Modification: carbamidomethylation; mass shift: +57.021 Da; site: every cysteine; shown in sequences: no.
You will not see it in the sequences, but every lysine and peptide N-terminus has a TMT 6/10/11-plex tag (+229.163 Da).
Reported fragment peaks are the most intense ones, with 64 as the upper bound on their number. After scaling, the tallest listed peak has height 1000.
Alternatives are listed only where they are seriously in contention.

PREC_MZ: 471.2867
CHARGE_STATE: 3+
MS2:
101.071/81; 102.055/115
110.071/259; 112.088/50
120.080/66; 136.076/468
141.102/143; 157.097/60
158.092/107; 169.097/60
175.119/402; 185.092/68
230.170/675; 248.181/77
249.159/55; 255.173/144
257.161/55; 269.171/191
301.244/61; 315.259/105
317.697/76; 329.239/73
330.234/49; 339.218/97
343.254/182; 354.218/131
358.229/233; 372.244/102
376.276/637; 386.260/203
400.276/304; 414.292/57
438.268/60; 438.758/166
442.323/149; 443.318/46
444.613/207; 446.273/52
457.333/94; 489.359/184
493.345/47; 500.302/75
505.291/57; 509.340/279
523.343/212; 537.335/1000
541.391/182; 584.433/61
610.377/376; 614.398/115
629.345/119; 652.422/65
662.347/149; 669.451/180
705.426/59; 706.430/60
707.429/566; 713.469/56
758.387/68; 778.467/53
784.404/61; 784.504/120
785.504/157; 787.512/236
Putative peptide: IGHPAPSFK (very strong, 99%)
PTMs: only the fixed ones
Calculated monoisotopic mass: 1410.8389 Da
Precursor mass error: -0.5 ppm
Cleavages seen: 8 of 8
Measured neutral mass: 1410.838 Da
Residues whose order the peaks leave open: none
Explained peaks: 537.335 -> b3, 230.170 -> whole tag, 376.276 -> y1, 707.429 -> y4, 610.377 -> y3, 400.276 -> b2, 509.340 -> a3, 110.071 -> Imm-H, 523.343 -> y2, 269.171 -> b3^2+, 343.254 -> b1, 141.102 -> internal PA-CO, 354.218 -> y4^2+, 315.259 -> a1, 317.697 -> b4^2+, 185.092 -> internal PS, 120.080 -> Imm-F, 157.097 -> internal PS-CO, 169.097 -> internal PA, 706.430 -> prec^2+, 705.426 -> b5, 778.467 -> y5

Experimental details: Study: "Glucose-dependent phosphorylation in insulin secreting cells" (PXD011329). Organism(s): Rattus norvegicus. Conditions of this sample: strain: INS-1E; material: cell lysate; medium: Krebs-Ringer bicarbonate HEPES buffer; multiplexed conditions: high glucose 16.7 mM and low glucose 2.5 mM at 5, 30 and 60 min. The proteins were cleaved with trypsin. Source instrument: LTQ Orbitrap Elite.